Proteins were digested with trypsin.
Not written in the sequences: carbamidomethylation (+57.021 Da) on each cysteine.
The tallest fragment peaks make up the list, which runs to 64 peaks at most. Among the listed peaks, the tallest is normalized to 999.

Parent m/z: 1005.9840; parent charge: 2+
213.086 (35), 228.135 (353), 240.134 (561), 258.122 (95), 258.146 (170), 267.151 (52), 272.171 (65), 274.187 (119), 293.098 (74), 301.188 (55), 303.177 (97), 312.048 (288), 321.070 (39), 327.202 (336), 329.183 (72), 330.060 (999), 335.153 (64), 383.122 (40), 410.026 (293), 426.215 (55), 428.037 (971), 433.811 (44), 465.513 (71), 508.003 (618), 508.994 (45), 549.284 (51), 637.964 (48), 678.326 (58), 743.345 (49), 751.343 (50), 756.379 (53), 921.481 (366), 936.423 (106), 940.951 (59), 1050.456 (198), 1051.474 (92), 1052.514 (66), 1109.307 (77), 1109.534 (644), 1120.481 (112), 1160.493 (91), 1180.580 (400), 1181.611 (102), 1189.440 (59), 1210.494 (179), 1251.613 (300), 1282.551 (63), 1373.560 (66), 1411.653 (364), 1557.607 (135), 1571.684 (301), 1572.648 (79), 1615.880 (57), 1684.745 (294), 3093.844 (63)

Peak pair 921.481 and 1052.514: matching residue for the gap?
A difference of 131.033 is observed; it matches methionine (M), residue mass 131.040.

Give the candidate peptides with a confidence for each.
NIVLCCAAGMSTSMLVQR
Confidence: 0.99

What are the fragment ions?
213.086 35 ?
228.135 353 b2
240.134 561 ?
258.122 95 ?
258.146 170 ?
267.151 52 ?
272.171 65 ?
274.187 119 ?
293.098 74 ?
301.188 55 ?
303.177 97 y2
312.048 288 ?
321.070 39 ?
327.202 336 b3
329.183 72 ?
330.060 999 ?
335.153 64 ?
383.122 40 ?
410.026 293 ?
426.215 55 ?
428.037 971 ?
433.811 44 ?
465.513 71 ?
508.003 618 ?
508.994 45 ?
549.284 51 ?
637.964 48 ?
678.326 58 ?
743.345 49 ?
751.343 50 ?
756.379 53 ?
921.481 366 y8
936.423 106 ?
940.951 59 ?
1050.456 198 ?
1051.474 92 ?
1052.514 66 y9
1109.307 77 ?
1109.534 644 y10
1120.481 112 ?
1160.493 91 b11-NH3
1180.580 400 y11
1181.611 102 ?
1189.440 59 ?
1210.494 179 ?
1251.613 300 y12
1282.551 63 ?
1373.560 66 ?
1411.653 364 y13
1557.607 135 ?
1571.684 301 y14
1572.648 79 ?
1615.880 57 ?
1684.745 294 y15
3093.844 63 ?

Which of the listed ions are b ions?
b2 and b3.

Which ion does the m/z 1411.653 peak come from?
That's y13 at m/z 1411.653, in other words the last 13 residues (CAAGMSTSMLVQR), charge 1+.

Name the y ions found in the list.
y2, y8, y9, y10, y11, y12, y13, y14 and y15.

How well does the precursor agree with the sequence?
Theory gives m/z 1005.9832; the error is then +0.8 ppm.